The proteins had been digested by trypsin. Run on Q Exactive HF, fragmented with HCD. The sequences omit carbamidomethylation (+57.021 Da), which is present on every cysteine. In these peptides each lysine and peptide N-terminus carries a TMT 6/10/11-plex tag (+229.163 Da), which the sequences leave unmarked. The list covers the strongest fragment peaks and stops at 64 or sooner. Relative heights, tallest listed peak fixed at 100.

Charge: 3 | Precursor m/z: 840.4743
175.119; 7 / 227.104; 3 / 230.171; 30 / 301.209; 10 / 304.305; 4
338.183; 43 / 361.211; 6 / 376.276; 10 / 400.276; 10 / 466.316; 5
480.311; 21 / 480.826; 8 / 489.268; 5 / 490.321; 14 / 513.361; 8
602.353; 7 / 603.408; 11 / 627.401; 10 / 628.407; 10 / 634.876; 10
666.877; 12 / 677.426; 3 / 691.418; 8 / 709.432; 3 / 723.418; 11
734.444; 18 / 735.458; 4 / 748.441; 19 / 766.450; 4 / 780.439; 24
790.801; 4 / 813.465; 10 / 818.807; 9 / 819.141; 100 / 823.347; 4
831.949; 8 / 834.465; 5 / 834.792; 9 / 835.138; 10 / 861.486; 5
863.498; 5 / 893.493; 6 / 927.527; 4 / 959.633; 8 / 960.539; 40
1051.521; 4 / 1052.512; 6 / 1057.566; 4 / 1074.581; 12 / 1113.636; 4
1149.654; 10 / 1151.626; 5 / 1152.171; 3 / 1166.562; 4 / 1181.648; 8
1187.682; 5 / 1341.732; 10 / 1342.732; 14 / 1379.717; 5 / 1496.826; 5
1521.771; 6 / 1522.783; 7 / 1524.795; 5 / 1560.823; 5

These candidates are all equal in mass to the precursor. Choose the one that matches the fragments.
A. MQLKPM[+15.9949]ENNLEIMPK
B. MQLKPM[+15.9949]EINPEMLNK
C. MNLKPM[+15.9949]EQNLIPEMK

B: MQLKPM[+15.9949]EINPEMLNK. How many b and y ions does each candidate match? 8 for A, 17 for B and 3 for C.

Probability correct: 99%
Fragment matches: 230.171 -> cleaved tag; 361.211 -> b(1); 376.276 -> y(1); 480.311 -> b(4)^2+; 489.268 -> b(2); 490.321 -> y(2); 602.353 -> b(3); 603.408 -> y(3); 666.877 -> b(7)^2+; 723.418 -> b(8)^2+; 734.444 -> y(4); 780.439 -> b(9)^2+; 819.141 -> prec-CH4SO^3+; 834.465 -> prec-H2O^3+; 834.792 -> prec-NH3^3+; 863.498 -> y(5); 893.493 -> b(11)^2+; 960.539 -> y(6); 1057.566 -> y(7)-NH3; 1074.581 -> y(7); 1187.682 -> y(8); 1560.823 -> y(11)